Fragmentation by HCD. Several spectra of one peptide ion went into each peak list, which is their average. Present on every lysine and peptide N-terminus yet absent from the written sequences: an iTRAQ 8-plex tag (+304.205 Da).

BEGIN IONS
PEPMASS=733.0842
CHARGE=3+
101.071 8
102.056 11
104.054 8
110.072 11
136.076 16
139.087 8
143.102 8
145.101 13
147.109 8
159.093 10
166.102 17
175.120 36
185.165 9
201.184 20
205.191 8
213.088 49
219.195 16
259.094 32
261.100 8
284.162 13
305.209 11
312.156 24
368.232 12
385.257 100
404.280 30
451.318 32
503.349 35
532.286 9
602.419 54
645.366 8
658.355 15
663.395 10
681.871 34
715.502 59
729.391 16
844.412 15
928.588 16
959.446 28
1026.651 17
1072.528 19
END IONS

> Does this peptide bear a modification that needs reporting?
No modification to report.

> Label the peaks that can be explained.
175.120 y1, 213.088 internal PD, 305.209 cleaved tag, 312.156 internal PDV, 368.232 y3-NH3, 385.257 y3, 404.280 b1, 503.349 b2, 602.419 b3, 658.355 y6, 715.502 b4, 729.391 y7, 844.412 y8, 959.446 y9, 1026.651 b7, 1072.528 y10

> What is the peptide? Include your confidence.
#1 VVVLPDVVIDDASADPLR, 0.99

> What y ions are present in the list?
y1, y3, y6, y7, y8, y9 and y10.

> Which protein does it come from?
UTP--glucose-1-phosphate uridylyltransferase (galF, P0AAB6), residues 127 to 144.

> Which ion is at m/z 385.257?
m/z: 385.257 | Ion: y3 | Description: the last 3 residues (PLR), charge 1+